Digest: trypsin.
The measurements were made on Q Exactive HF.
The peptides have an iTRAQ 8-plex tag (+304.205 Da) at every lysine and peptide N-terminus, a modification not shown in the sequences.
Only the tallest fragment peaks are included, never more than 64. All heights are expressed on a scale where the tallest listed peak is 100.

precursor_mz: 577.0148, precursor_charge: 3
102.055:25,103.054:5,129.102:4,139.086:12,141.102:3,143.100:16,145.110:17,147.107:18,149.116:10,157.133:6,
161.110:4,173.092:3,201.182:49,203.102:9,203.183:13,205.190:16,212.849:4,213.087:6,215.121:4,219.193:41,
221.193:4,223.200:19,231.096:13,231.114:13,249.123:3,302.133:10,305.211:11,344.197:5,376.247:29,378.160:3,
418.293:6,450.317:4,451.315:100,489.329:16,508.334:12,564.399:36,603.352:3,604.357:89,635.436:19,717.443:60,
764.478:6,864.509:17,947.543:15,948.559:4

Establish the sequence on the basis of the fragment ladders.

At charge 3+, a precursor m/z of 577.0148 gives a neutral mass of 1728.023 Da.

Starting from water plus a proton (19.018), the y series reads from the C-terminus:
y1 451.315: +432.297 = K(+304.21)
y2 564.399: +113.084 = L/I
y3 635.436: +71.037 = A
y4 764.478: +129.042 = E
MH+ minus the last y ion: 964.55 = an unresolved gap

Here is the b series, read from the N-terminus and starting from a proton (1.007):
b1 376.247: +375.240 = A with the terminal +304.21
b2 489.329: +113.082 = L/I
b3 604.357: +115.028 = D
b4 717.443: +113.086 = L/I
b5 864.509: +147.066 = F

Joining the ladders at b 864.509 and y 764.478: 101.05 = T

The peptide ALDLFTEAIK is the match, with a theoretical mass of 1728.028 Da. The mass differences alone cannot distinguish L from I.

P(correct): 99%
Peaks accounted for:
- y1, 451.32
- y2, 564.40
- y3, 635.44
- y4, 764.48
- b1, 376.25
- b2, 489.33
- b3, 604.36
- b4, 717.44
- b5, 864.51
- b6-H2O, 947.54
- int. TE-CO, 203.10
- int. TE-H2O, 213.09
- int. TE, 231.10
- int. FT, 249.12
- int. TEA, 302.13
- Imm-E, 102.06
- tag ion, 305.21